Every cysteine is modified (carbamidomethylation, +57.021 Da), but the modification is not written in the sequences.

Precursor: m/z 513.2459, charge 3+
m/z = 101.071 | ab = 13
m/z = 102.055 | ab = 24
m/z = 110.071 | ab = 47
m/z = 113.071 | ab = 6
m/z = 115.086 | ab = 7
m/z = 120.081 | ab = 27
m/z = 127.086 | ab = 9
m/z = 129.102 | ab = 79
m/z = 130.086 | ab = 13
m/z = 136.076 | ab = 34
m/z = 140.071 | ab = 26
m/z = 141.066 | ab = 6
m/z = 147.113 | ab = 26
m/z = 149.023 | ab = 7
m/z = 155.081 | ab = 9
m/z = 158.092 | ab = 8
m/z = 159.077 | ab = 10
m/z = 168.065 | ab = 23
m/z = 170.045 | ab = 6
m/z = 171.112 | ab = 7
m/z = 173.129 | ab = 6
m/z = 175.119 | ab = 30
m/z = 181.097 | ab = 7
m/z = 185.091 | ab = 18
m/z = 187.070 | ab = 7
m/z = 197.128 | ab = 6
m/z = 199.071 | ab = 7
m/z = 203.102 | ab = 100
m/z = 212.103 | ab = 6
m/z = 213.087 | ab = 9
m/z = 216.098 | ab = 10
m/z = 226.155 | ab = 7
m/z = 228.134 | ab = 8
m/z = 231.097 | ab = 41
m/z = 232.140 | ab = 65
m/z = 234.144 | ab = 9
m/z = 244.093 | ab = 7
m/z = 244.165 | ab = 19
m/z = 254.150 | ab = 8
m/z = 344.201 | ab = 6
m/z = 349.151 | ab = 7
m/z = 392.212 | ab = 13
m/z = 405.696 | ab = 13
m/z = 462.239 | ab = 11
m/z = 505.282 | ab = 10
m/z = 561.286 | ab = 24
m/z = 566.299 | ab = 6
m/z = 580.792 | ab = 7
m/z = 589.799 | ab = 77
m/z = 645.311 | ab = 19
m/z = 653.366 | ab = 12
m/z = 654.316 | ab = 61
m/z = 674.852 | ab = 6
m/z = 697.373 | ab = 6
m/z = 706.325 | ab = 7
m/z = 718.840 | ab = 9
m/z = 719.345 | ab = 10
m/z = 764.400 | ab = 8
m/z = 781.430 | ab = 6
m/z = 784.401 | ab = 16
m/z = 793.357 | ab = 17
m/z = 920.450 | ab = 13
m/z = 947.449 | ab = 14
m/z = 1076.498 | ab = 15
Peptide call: TEEGPTLSYGRDGR
Confidence: confident, 99%
Modified residues: none
Calculated mass: 1536.7168 Da
Mass error: -0.6 ppm
Backbone bonds with an ion: 8 of 13
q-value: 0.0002
Order not fixed by the main ion series: P5-T6, S8-D12
Annotation: 175.119 = y1, 232.140 = y2, 405.696 = y7^2+, 462.239 = y8^2+, 561.286 = y10^2+, 589.799 = y11^2+, 654.316 = y12^2+, 718.840 = y13^2+, 231.097 = b2, 158.092 = y1-17, 706.325 = y6-17, 793.357 = y7-17, 580.792 = y11-18^2+, 645.311 = y12-18^2+, 213.087 = b2-18, 203.102 = a2, 127.086 = internal GP-28, 155.081 = internal GP, 159.077 = internal EG-28, 187.070 = internal EG, 102.055 = immonium E, 136.076 = immonium Y, 719.345 = y13^2+ iso1

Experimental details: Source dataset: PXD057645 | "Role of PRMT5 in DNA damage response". Sample from Homo sapiens. The study examines PRMT5, a symmetric arginine dimethyltransferase, and its interacting nuclear and mitochondrial proteins in human cells, and evaluates arginine methylation of these partners. Experimental condition: treatment: untreated. For digestion, trypsin was used. The instrument in this experiment was Orbitrap Exploris 240; ions were fragmented by HCD.